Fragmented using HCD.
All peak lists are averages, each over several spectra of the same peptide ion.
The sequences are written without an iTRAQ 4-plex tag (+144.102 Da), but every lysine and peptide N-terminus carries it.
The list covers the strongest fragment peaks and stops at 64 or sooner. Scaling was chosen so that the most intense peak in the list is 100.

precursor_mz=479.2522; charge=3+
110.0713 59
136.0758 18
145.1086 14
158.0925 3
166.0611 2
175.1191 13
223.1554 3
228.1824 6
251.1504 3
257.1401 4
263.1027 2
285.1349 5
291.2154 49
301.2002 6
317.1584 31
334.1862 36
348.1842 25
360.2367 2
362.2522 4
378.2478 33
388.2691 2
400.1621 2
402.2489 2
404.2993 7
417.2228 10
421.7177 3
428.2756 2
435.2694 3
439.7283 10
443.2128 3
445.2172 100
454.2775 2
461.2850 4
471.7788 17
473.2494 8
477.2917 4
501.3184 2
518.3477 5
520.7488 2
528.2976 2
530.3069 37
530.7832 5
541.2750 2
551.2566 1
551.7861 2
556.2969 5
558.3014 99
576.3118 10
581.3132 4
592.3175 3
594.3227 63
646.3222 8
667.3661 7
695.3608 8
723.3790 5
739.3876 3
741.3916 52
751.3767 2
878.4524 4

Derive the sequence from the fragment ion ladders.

Precursor m/z 479.2522, charge 3+, neutral mass 1434.735 Da.

Here is the y series, read from the C-terminus and starting from water plus a proton (19.018):
y1 291.2154: +272.1976 = K(+144.10)
y2 378.2478: +87.0324 = S
y4 594.3227: +216.0749 = possibly C + L/I, or D + T, or E + S (order not shown)
y5 741.3916: +147.0689 = F
y6 878.4524: +137.0608 = H
The whole peptide (MH+) lies 557.29 above the last y ion, matching unidentified residues

b ladder, read from the N-terminal end, beginning with a proton (1.007):
b2 317.1584: +316.1511 = possibly D + G, after taking off the terminal +144.10 (order not shown)
b3 445.2172: +128.0588 = Q
b4 558.3014: +113.0842 = L/I
b5 695.3608: +137.0594 = H

From these steps alone: {316.1511}QLHF{216.0749}SK. Any L could be I.

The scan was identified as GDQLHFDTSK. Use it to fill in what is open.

- (itraq4)-GD: calculated 316.150, observed 316.1511
- DT: calculated 216.075, observed 216.0749
Its calculated mass is 1434.735 Da, and the precursor gives 1434.735.

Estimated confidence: 99%
Ions assigned: 110.0713 [imm. H] | 145.1086 [whole tag] | 223.1554 [int. LH-28] | 251.1504 [int. LH] | 257.1401 [int. HF-28] | 263.1027 [int. FD] | 285.1349 [int. HF] | 291.2154 [y1] | 317.1584 [b2] | 348.1842 [b5^2] | 360.2367 [y2-18] | 378.2478 [y2] | 400.1621 [int. HFD] | 417.2228 [a3] | 421.7177 [b6^2] | 439.7283 [y6^2] | 445.2172 [b3] | 461.2850 [y3-18] | 473.2494 [precursor-18^3] | 520.7488 [b8-18^2] | 530.3069 [a4] | 541.2750 [b4-17] | 551.7861 [y8-17^2] | 558.3014 [b4] | 576.3118 [y4-18] | 594.3227 [y4] | 667.3661 [a5] | 695.3608 [b5] | 723.3790 [y5-18] | 741.3916 [y5] | 878.4524 [y6]